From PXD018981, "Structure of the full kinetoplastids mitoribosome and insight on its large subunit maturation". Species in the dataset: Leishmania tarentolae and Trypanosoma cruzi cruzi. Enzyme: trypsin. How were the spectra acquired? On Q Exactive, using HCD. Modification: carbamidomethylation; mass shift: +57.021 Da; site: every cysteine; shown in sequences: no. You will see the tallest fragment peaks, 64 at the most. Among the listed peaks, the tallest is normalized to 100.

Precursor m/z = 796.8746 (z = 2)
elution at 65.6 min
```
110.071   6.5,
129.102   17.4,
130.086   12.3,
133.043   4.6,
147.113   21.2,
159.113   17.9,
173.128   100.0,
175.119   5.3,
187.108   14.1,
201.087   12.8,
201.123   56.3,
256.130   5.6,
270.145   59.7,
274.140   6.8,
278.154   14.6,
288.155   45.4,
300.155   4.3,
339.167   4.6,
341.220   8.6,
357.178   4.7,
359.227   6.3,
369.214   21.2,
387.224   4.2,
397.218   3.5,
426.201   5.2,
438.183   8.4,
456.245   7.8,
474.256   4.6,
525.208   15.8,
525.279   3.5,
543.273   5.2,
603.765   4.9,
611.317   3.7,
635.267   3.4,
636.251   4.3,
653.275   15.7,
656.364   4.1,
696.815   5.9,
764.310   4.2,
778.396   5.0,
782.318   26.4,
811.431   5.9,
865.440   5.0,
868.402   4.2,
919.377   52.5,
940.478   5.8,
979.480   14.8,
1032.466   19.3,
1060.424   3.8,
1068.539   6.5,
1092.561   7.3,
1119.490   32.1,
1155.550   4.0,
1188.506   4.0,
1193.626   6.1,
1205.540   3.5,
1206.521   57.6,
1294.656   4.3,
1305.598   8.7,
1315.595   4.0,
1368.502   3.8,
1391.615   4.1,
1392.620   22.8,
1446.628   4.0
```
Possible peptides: {"SLSVSSLHEQSCMK": "99%"}
Modified residues: only the fixed ones
Calculated monoisotopic mass: 1591.7334 Da
Mass error: +0.8 ppm
Backbone bonds with an ion: 12 of 13
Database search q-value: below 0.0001
From protein: Uncharacterized protein (LtaPh_3317300, A0A640KWM2)
Protein's organism: Leishmania tarentolae
Order not shown by the fragments: S1-L2
Annotation: 110.071 Imm-H, 129.102 y1-H2O, 130.086 y1-NH3, 133.043 Imm-C(cam), 147.113 y1, 159.113 internal-SV-CO, 173.128 a2, 187.108 internal-SV, 201.123 b2, 256.130 internal-SVS-H2O, 270.145 b3-H2O, 274.140 internal-SVS, 278.154 y2, 288.155 b3, 359.227 a4, 369.214 b4-H2O, 387.224 b4, 397.218 b8-H2O++, 438.183 y3, 456.245 b5-H2O, 474.256 b5, 543.273 b6-H2O, 603.765 y10++, 635.267 y5-H2O, 636.251 y5-NH3, 653.275 y5, 656.364 b7-H2O, 696.815 y12++, 764.310 y6-H2O, 782.318 y6, 811.431 b8, 919.377 y7, 940.478 b9, 1032.466 y8, 1068.539 b10, 1119.490 y9, 1155.550 b11, 1188.506 y10-H2O, 1206.521 y10, 1305.598 y11, 1315.595 b12, 1392.620 y12, 1446.628 b13